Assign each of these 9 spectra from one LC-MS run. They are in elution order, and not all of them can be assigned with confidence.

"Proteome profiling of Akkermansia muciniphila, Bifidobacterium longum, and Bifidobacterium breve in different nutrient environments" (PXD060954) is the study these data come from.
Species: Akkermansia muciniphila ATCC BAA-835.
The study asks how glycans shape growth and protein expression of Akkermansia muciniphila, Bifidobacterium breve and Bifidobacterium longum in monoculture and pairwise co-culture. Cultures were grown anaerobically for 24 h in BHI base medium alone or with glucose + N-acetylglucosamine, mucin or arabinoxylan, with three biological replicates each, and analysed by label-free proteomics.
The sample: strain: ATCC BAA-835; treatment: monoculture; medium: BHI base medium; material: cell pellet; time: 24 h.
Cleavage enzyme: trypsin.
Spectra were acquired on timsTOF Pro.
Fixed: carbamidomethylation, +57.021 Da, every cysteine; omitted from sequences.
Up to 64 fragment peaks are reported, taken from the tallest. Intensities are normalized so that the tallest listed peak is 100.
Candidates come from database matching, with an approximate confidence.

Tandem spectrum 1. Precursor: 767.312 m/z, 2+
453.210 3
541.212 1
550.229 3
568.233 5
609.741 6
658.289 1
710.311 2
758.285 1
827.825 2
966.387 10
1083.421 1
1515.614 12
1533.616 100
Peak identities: precursor at 1533.616; y8 at 966.387; y10 2+ at 609.741; b5 at 568.233; b4 at 453.210; b5-H2O at 550.229; y9 2+ at 541.212
Matches:
  ESVHDPCPYCGGR - 0.90
Modifications: only the fixed ones
Monoisotopic mass: 1532.6136 Da
Taxon: Akkermansia muciniphila
Observed mass: 1532.609 Da

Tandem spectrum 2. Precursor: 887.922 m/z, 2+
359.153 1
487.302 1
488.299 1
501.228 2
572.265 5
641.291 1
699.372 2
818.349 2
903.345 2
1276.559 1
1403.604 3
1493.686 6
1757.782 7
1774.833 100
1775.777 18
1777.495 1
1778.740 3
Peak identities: precursor at 1774.833; y6 at 699.372; y4 at 487.302
Matches:
  KDSGMDLSNQPDAIQR - 0.60
Observed mass: 1773.829 Da

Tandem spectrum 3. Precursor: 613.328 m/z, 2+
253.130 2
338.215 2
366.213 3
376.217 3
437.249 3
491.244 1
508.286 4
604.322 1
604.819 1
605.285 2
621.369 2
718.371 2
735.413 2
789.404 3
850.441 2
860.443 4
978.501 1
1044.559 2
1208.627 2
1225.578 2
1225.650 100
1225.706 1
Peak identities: precursor at 1225.650; y4 at 376.217; b9 at 850.441; precursor-NH3 2+ at 604.819; b11 at 978.501; precursor-H2O 2+ at 604.322
Matches:
  (pyro)-QAAIAALNNGATK - 0.60
Observed mass: 1224.641 Da

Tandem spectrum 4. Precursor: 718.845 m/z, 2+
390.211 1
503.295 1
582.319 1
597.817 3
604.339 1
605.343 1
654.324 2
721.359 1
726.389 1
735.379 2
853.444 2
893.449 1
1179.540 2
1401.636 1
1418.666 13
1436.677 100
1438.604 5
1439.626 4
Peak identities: precursor at 1436.677; y12 2+ at 654.324; y6 at 735.379; y11 at 1179.540; y4 at 503.295; y5 at 604.339; y3 at 390.211; y8 at 893.449
Matches:
  EKDGNSAMTLWGK - 0.90
Modifications: none
Monoisotopic mass: 1435.6766 Da
Taxon: Akkermansia muciniphila
Observed mass: 1435.675 Da

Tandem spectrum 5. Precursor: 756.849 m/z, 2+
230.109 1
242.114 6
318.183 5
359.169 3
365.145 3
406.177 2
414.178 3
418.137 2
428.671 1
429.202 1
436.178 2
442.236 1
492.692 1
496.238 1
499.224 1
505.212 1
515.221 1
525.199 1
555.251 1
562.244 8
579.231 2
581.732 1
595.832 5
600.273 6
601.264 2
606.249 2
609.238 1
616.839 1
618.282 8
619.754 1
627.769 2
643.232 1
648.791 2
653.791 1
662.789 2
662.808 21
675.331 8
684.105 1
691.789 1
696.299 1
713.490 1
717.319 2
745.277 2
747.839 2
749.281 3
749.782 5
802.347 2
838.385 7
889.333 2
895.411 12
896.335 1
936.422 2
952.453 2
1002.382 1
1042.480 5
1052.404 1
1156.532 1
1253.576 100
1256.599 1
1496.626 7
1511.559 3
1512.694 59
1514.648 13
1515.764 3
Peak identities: y11 at 1253.576; precursor at 1512.694; y12 2+ at 662.808; y8 at 895.411; y5 at 562.244; y6 at 675.331; b6 at 618.282; b8 at 838.385; b6-H2O at 600.273; b3-H2O at 242.114; y3 at 318.183; y9 at 1042.480; int(PNF) at 359.169; b6-NH3 at 601.264; precursor-H2O 2+ at 747.839; y10 at 1156.532; y4-H2O at 429.202
Matches:
  TSAPNFGYLDENGK - 0.99
Modifications: none
Monoisotopic mass: 1511.6892 Da
Taxon: Akkermansia muciniphila
Observed mass: 1511.683 Da

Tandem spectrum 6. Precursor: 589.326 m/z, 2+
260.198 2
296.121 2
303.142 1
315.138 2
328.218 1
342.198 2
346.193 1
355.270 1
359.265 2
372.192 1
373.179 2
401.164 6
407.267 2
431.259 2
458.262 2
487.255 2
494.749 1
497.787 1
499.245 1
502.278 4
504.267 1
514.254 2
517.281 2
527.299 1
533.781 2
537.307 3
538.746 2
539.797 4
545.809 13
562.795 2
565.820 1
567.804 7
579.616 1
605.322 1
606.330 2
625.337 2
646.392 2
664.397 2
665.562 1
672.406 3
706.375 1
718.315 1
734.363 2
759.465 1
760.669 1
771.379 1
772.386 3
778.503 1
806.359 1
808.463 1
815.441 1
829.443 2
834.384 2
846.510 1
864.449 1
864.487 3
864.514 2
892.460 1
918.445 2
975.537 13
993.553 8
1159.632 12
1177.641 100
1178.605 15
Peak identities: precursor at 1177.641; y9 2+ at 545.809; y8-H2O at 975.537; y8 at 993.553; b4 at 401.164; y9-NH3 2+ at 537.307; y3 at 407.267; y7 at 864.514; b8 at 918.445; b5 at 514.254; y5 at 664.397; y2 at 260.198; y5-H2O at 646.392; b3-H2O at 296.121; b7 at 771.379; y6-H2O at 759.465; y7-H2O at 846.510
Matches:
  SPESLKEFLK - 0.99
Modifications: none
Monoisotopic mass: 1176.6390 Da
Taxon: Akkermansia muciniphila
Observed mass: 1176.637 Da

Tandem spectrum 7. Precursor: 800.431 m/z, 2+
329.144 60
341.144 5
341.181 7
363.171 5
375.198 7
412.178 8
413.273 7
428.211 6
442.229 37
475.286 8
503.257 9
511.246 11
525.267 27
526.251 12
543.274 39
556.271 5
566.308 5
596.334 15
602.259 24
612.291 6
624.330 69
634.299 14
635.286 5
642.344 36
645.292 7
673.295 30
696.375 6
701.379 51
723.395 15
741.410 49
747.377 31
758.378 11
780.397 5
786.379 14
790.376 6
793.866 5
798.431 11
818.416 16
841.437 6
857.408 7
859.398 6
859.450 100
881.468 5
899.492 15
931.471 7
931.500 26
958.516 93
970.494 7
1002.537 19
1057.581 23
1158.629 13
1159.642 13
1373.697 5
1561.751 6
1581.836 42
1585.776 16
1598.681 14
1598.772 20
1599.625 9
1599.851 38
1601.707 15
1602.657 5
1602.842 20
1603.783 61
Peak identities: y8 at 859.450; y9 at 958.516; b6-H2O at 624.330; b3 at 329.144; y6 at 701.379; b7 at 741.410; b5 at 543.274; precursor at 1599.851; b4 at 442.229; b6 at 642.344; b5-H2O at 525.267; y10 at 1057.581; b7-H2O at 723.395; y11 isotope at 1159.642; y11 at 1158.629; b5-NH3 at 526.251; b8 at 798.431; y4 at 475.286; int(VLTV) at 413.273; y8-H2O at 841.437; int(PEN) at 341.144; b9-H2O at 881.468
Matches:
  NDVLTVVGTPENLTK - 0.99
Modifications: none
Monoisotopic mass: 1598.8516 Da
Taxon: Akkermansia muciniphila
Observed mass: 1598.847 Da

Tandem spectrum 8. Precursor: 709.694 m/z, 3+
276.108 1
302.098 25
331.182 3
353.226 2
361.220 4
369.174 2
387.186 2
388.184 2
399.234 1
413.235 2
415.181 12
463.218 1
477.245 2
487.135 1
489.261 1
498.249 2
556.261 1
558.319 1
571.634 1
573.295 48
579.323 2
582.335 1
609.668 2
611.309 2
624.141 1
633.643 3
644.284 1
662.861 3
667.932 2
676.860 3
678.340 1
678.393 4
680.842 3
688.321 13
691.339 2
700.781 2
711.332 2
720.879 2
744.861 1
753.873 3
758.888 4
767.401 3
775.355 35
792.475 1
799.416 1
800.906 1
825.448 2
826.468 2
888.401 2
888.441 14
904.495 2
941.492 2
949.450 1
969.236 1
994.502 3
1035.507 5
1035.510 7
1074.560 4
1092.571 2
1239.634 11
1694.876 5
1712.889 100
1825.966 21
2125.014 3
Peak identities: y15 at 1712.889; y5 at 573.295; y7 at 775.355; b3 at 302.098; y16 at 1825.966; y8 at 888.441; y6 at 688.321; b4 at 415.181; b11 at 1239.634; y9 at 1035.510; y15-H2O at 1694.876; y13 2+ at 758.888; int(PVRPEV) at 678.393; b10-H2O at 1074.560; y3 at 361.220; y12 2+ at 680.842; b7 at 767.401; b12 2+ at 676.860; a4 at 387.186; y7 2+ at 388.184; int(PVR) at 353.226; int(PVRPE) at 579.323; b6 at 611.309; y16-H2O 2+ at 904.495; b10 at 1092.571; int(FLSD) at 463.218; y14-H2O 2+ at 799.416
Matches:
  DGELPVRPEVFLSDPDSVR - 0.99
Modifications: none
Monoisotopic mass: 2126.0644 Da
Taxon: Akkermansia muciniphila
Observed mass: 2126.060 Da

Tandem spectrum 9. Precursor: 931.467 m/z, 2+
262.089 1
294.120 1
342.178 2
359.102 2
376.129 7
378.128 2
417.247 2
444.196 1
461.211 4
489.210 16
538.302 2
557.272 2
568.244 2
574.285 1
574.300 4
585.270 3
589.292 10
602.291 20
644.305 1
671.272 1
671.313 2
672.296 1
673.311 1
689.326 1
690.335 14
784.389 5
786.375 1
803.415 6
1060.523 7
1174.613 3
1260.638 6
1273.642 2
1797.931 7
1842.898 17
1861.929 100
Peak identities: precursor at 1861.929; b5 at 602.291; b4 at 489.210; y6 at 690.335; y5 at 589.292; b3 at 376.129; y9 at 1060.523; y7 at 803.415; y11 at 1260.638; b7-H2O at 784.389; a5 at 574.300; b5-NH3 at 585.270; b11 at 1273.642; b6-H2O at 671.313; b3-NH3 at 359.102; y3 at 417.247; int(NNL) at 342.178; b2 at 262.089; y6-NH3 at 673.311; b6 at 689.326; b6-NH3 at 672.296
Matches:
  M(ox)NNLLSIEQLTGDEIR - 0.99
Modifications: oxidation on M1
Monoisotopic mass: 1860.9251 Da
Taxon: Akkermansia muciniphila
Observed mass: 1860.919 Da